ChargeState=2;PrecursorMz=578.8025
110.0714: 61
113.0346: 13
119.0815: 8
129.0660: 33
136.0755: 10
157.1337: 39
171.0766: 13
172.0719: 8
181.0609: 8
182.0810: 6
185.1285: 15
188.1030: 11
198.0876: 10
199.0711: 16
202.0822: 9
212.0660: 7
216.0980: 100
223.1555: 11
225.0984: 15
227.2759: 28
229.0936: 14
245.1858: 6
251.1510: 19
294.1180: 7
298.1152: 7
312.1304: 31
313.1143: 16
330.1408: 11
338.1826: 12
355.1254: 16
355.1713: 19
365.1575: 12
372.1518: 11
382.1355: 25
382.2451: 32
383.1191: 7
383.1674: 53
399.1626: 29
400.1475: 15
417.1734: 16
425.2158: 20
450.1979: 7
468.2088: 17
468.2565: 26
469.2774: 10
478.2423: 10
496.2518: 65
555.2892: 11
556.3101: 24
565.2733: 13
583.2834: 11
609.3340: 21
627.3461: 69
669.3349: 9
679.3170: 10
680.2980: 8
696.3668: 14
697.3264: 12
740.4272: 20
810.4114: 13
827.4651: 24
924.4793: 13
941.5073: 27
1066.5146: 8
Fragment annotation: y2 +IL 245.1858, y3 +H 382.2451, y4 +S 469.2774, y5 +S 556.3101, y6 +A 627.3461, y7 +I 740.4272, y8 +S 827.4651, y9 +N 941.5073, b2 +TN 216.0980, b3 +N 330.1408, b4 +S 417.1734, y6-H2O 609.3340, y9-NH3 924.4793, b2-H2O 198.0876, b2-NH3 199.0711, b3-H2O 312.1304, b3-NH3 313.1143, b4-H2O 399.1626, b4-NH3 400.1475, b6-H2O 583.2834, a2 188.1030, int IA-CO 157.1337, int IA 185.1285, int NS 202.0822, int HI-CO 223.1555, int SH 225.0984, int NN 229.0936, int HI 251.1510, int SHI 338.1826, int ASSH 383.1674, int SSHI 425.2158, immonium H 110.0714
Possible sequences:
1. TNNSIASSHIL (99%)
PTMs: none
Monoisotopic mass: 1155.5884 Da
Precursor mass error: +1.8 ppm
Intensity explained: 63%
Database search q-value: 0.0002
Cleavage: one end was not made by the enzyme
Residues whose order the peaks leave open: T1-N2

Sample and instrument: Peptides were generated by digestion with trypsin. Ions fragmented via HCD.